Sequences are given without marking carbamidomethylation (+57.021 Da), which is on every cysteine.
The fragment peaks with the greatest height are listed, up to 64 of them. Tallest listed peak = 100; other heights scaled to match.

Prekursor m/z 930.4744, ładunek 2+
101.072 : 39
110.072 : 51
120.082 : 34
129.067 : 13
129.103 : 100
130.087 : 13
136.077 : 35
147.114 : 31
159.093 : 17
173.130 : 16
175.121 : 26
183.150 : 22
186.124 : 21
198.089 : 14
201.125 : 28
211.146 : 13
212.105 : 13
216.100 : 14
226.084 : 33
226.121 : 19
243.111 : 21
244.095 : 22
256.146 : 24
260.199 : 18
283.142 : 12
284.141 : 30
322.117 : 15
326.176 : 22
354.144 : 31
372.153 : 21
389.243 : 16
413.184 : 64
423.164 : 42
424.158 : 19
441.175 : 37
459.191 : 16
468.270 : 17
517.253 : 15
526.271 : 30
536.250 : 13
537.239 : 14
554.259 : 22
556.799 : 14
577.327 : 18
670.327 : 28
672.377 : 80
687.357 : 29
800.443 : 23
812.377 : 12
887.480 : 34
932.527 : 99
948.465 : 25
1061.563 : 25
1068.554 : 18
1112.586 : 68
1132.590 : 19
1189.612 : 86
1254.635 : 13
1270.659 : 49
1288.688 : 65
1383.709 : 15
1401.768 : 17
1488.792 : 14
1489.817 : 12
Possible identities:
#1 ENQSIVGAIQENSETLK (confident, 99%)
Chemical formula: C77H130N22O31
Monoisotopic mass: 1858.9272 Da
Precursor mass error: +3.8 ppm
Share of listed intensity explained: 39%
Bonds covered: 11 of 16
Protein: Protein-transporting protein (SEC63, A0A1D8PSM6)
Location: 47-63
Fragment assignments:
101.072 : 39 "imm(Q)"
110.072 : 51 "n/a"
120.082 : 34 "n/a"
129.067 : 13 "n/a"
129.103 : 100 "y1-H2O"
130.087 : 13 "y1-NH3"
136.077 : 35 "n/a"
147.114 : 31 "y1"
159.093 : 17 "n/a"
173.130 : 16 "n/a"
175.121 : 26 "n/a"
183.150 : 22 "n/a"
186.124 : 21 "n/a"
198.089 : 14 "n/a"
201.125 : 28 "n/a"
211.146 : 13 "n/a"
212.105 : 13 "n/a"
216.100 : 14 "a2"
226.084 : 33 "b2-H2O"
226.121 : 19 "n/a"
243.111 : 21 "n/a"
244.095 : 22 "b2"
256.146 : 24 "n/a"
260.199 : 18 "y2"
283.142 : 12 "n/a"
284.141 : 30 "n/a"
322.117 : 15 "n/a"
326.176 : 22 "n/a"
354.144 : 31 "b3-H2O"
372.153 : 21 "b3"
389.243 : 16 "n/a"
413.184 : 64 "n/a"
423.164 : 42 "n/a"
424.158 : 19 "n/a"
441.175 : 37 "b4-H2O"
459.191 : 16 "b4"
468.270 : 17 "n/a"
517.253 : 15 "n/a"
526.271 : 30 "n/a"
536.250 : 13 "n/a"
537.239 : 14 "n/a"
554.259 : 22 "b5-H2O"
556.799 : 14 "n/a"
577.327 : 18 "y5"
670.327 : 28 "n/a"
672.377 : 80 "n/a"
687.357 : 29 "n/a"
800.443 : 23 "n/a"
812.377 : 12 "n/a"
887.480 : 34 "n/a"
932.527 : 99 "n/a"
948.465 : 25 "y8"
1061.563 : 25 "y9"
1068.554 : 18 "n/a"
1112.586 : 68 "n/a"
1132.590 : 19 "y10"
1189.612 : 86 "y11"
1254.635 : 13 "n/a"
1270.659 : 49 "y12-H2O"
1288.688 : 65 "y12"
1383.709 : 15 "n/a"
1401.768 : 17 "y13"
1488.792 : 14 "y14"
1489.817 : 12 "n/a"

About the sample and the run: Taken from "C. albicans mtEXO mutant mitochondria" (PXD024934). The specimen is from Candida albicans. Cleaved with trypsin. For these measurements the instrument was LTQ Orbitrap Elite and fragmentation was done by HCD.